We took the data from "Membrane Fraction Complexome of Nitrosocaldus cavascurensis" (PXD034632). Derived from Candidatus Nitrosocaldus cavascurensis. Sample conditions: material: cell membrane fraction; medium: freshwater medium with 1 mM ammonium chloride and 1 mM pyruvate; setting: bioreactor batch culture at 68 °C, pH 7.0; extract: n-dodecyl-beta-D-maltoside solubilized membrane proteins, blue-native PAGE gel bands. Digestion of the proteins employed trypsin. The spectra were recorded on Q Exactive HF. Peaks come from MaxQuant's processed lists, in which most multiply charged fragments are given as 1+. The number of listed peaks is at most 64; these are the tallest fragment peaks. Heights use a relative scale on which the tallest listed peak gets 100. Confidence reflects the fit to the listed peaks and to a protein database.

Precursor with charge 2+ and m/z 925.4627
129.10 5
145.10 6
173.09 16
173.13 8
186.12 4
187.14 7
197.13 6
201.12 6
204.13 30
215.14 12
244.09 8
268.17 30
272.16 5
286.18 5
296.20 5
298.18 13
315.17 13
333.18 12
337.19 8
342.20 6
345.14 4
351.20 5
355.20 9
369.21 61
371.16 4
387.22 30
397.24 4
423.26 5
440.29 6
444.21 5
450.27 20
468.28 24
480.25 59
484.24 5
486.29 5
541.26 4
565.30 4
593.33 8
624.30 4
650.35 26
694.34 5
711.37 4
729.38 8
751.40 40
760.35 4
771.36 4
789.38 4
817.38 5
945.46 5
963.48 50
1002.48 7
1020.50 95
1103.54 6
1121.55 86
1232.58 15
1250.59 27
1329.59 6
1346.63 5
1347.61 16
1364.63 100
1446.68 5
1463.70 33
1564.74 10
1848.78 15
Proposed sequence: ATLTVNETGPDTGIFEGK
Certainty: 99%
PTMs: none | Chemical formula: C80H128N20O30 | Intensity explained: 87% | Protein match: Putative Surface associated S-layer protein (NCAV_0187, A0A2K5AP30) | Organism: Candidatus Nitrosocaldus
Assignments: 129.10 (y(1)-H2O); 145.10 (a(2)); 173.09 (b(2)); 173.13 (internal TV-CO); 186.12 (y(2)-H2O); 187.14 (internal TL-CO); 197.13 (internal TL-H2O); 201.12 (internal TV); 204.13 (y(2)); 215.14 (internal TL); 244.09 (internal NE); 268.17 (b(3)-H2O); 272.16 (internal TGI); 286.18 (b(3)); 315.17 (y(3)-H2O); 333.18 (y(3)); 345.14 (internal NET); 369.21 (b(4)-H2O); 371.16 (internal TGPD); 387.22 (b(4)); 444.21 (internal TVNE); 468.28 (b(5)-H2O); 480.25 (y(4)); 484.24 (internal PDTGI); 486.29 (b(5)); 593.33 (y(5)); 650.35 (y(6)); 711.37 (b(7)-H2O); 729.38 (b(7)); 751.40 (y(7)); 945.46 (y(9)-H2O); 963.48 (y(9)); 1002.48 (y(10)-H2O); 1020.50 (y(10)); 1103.54 (y(11)-H2O); 1121.55 (y(11)); 1232.58 (y(12)-H2O); 1250.59 (y(12)); 1346.63 (y(13)-H2O); 1347.61 (y(13)-NH3); 1364.63 (y(13)); 1446.68 (y(14)-NH3); 1463.70 (y(14)); 1564.74 (y(15))